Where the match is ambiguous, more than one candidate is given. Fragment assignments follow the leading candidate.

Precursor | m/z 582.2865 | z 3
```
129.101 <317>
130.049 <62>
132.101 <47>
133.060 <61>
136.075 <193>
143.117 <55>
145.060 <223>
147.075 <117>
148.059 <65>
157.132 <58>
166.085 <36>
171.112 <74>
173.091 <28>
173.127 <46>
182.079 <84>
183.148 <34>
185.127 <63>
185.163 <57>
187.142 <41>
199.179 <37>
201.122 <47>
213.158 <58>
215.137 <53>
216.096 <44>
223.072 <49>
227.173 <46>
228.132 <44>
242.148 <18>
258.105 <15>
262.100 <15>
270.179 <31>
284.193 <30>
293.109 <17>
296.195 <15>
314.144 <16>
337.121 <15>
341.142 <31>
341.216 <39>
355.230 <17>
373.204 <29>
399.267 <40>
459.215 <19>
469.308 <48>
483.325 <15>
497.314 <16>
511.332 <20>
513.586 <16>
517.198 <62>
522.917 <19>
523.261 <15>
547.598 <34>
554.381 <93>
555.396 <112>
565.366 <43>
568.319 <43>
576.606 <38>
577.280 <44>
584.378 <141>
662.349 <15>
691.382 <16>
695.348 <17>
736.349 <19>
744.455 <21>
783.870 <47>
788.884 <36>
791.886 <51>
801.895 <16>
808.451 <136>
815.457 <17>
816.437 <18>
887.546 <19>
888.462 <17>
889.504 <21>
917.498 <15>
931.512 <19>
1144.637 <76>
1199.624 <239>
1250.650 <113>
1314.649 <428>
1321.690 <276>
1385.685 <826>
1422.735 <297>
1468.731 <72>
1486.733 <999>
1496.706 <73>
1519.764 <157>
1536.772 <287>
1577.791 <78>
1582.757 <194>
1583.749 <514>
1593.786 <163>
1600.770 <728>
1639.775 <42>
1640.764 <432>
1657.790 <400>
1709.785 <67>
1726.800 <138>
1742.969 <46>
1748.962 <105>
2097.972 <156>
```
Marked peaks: 808.451 [y6] | 1199.624 [y9 +LYD] | 1314.649 [y10 +D] | 1385.685 [y11 +A] | 1486.733 [y12 +T] | 1600.770 [y13 +N] | 1657.790 [y14 +G] | 145.060 [b2 +SG] | 744.455 [y6-CH4SO] | 1250.650 [y10-CH4SO] | 1321.690 [y11-CH4SO] | 1422.735 [y12-CH4SO] | 1468.731 [y12-H2O] | 1536.772 [y13-CH4SO] | 1582.757 [y13-H2O] | 1583.749 [y13-NH3] | 791.886 [y13-H2O++] | 1593.786 [y14-CH4SO] | 1639.775 [y14-H2O] | 1640.764 [y14-NH3] | 576.606 [precursor-NH3+++] | 173.091 [int TA] | 216.096 [int NT] | 136.075 [Y immonium]
Call: SGNTADLYDRRIM[Oxidation]AF-[Amidated]
P(correct): 70%

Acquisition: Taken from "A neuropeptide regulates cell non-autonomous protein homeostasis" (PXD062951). The sample is from Caenorhabditis elegans. The study asks how activating the endoplasmic reticulum unfolded protein response in glia signals to peripheral tissues in C. elegans, and which neuropeptides are involved. Endogenous neuropeptides were profiled in day 2 adult worms from different strains, with ten replicates per strain, alongside genetic screens that pointed to FLP-17. Experimental condition: material: whole worms (adult hermaphrodites); time: day 2 of adulthood; medium: liquid culture with E. coli OP50; extract: methanol/water/acetic acid peptide extract, delipidated, size-excluded, C18 desalted. Enzyme field: none; sample not digested. Measurements were performed with Q Exactive as the instrument.